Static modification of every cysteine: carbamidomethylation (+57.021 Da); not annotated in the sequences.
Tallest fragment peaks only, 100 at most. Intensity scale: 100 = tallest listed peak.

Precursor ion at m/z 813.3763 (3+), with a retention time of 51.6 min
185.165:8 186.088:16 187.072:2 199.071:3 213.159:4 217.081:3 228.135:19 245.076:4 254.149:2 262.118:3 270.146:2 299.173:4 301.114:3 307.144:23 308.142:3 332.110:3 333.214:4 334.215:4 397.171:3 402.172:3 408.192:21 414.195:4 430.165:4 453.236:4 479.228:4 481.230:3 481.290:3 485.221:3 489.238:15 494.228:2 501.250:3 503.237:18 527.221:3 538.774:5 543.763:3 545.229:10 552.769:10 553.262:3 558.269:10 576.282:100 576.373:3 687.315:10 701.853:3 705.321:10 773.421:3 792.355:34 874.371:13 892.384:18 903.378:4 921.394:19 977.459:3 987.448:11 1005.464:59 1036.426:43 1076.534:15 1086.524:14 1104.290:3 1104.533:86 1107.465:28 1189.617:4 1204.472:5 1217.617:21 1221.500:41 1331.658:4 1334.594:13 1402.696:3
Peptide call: ESDGRPSYLVINADESEPATCK
Reliability: 0.99
Mods: only the fixed ones
Elemental formula: C101H160N28O40S
Error: +0.1 ppm
Explained intensity: 91%
Cleavages seen: 16 of 21
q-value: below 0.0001
Protein match: NADH-quinone oxidoreductase chain 1 (nqo1, P29913)
Position in protein: 72-93
Neutral mass: 2437.107 Da
Peak identities: 576.282 (y5) | 1104.533 (b10) | 1005.464 (b9) | 1036.426 (y9) | 1221.500 (y11) | 792.355 (y7) | 1107.465 (y10) | 307.144 (y2) | 1217.617 (b11) | 408.192 (y3) | 228.135 (internal IN) | 921.394 (y8) | 892.384 (b8) | 503.237 (b9(2+)) | 186.088 (internal NA) | 1076.534 (a10) | 1086.524 (b10-18) | 874.371 (b8-18) | 1334.594 (y12) | 987.448 (b9-18) | 552.769 (b10(2+)) | 687.315 (y6-18) | 545.229 (b5) | 705.321 (y6) | 558.269 (y5-18) | 185.165 (internal LV-28) | 1204.472 (y11-17) | 245.076 (internal DE) | 479.228 (y4) | 213.159 (internal LV) | 903.378 (y8-18) | 299.173 (internal INA) | 1331.658 (b12) | 414.195 (internal INAD) | 1189.617 (a11) | 1402.696 (b13) | 199.071 (b2-18) | 217.081 (b2) | 701.853 (b13(2+)) | 332.110 (b3) | 527.221 (b5-18) | 543.763 (b10-18(2+)) | 301.114 (internal NAD) | 187.072 (internal AD) | 494.228 (b9-18(2+)) | 270.146 (internal PAT)

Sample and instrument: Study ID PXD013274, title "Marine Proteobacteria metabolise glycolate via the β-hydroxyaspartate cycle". The sample was sourced from Paracoccus denitrificans PD1222. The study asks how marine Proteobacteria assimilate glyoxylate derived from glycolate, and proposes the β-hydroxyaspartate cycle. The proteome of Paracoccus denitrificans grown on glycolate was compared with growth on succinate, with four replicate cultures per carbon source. Experimental condition: strain: PD1222; material: cells; time: mid-exponential phase; extract: SDS lysate, tryptic peptides (SP3). enzyme=trypsin. Instrument used: Q Exactive.